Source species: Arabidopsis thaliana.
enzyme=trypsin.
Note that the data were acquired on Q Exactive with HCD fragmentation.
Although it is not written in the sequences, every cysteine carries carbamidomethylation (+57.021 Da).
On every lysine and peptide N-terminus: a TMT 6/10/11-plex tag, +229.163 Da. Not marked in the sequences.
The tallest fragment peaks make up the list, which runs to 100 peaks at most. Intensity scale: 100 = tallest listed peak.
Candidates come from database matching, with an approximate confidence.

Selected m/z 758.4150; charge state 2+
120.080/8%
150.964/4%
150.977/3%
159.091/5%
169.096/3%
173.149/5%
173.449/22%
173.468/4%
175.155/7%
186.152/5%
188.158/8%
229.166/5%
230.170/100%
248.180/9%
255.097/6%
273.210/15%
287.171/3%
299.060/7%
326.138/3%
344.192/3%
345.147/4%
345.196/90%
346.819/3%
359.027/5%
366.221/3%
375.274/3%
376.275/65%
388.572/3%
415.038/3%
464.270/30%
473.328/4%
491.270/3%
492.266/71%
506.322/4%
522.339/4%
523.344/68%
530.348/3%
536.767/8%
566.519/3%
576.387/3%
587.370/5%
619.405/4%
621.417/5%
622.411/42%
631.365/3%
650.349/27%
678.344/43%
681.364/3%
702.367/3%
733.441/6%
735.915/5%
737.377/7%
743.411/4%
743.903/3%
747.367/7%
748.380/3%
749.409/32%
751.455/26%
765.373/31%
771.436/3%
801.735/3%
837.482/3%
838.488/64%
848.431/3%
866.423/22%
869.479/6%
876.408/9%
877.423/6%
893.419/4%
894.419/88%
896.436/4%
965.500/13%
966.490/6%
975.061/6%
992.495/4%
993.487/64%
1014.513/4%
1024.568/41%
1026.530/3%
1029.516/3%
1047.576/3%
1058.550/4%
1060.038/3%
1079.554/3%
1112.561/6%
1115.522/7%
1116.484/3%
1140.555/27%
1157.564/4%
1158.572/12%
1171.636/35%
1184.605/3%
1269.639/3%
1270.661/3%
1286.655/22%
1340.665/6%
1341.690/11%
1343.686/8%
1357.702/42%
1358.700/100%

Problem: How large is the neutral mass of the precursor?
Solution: 1514.815 Da [(m/z − 1.00728) × 2].

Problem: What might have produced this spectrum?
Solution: DFWSEVFK, 0.99

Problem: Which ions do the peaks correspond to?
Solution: [(120.080, "immonium F"), (159.091, "immonium W"), (230.170, "whole tag"), (345.196, "b1"), (376.275, "y1"), (464.270, "a2"), (492.266, "b2"), (506.322, "y2-NH3"), (523.344, "y2"), (622.411, "y3"), (650.349, "a3"), (678.344, "b3"), (733.441, "y4-H2O"), (737.377, "a4"), (747.367, "b4-H2O"), (749.409, "parent-H2O^2"), (751.455, "y4"), (765.373, "b4"), (838.488, "y5"), (866.423, "a5"), (876.408, "b5-H2O"), (894.419, "b5"), (993.487, "b6"), (1024.568, "y6"), (1112.561, "a7"), (1140.555, "b7"), (1171.636, "y7")]

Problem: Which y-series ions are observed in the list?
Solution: y1, y2, y3, y4, y5, y6 and y7.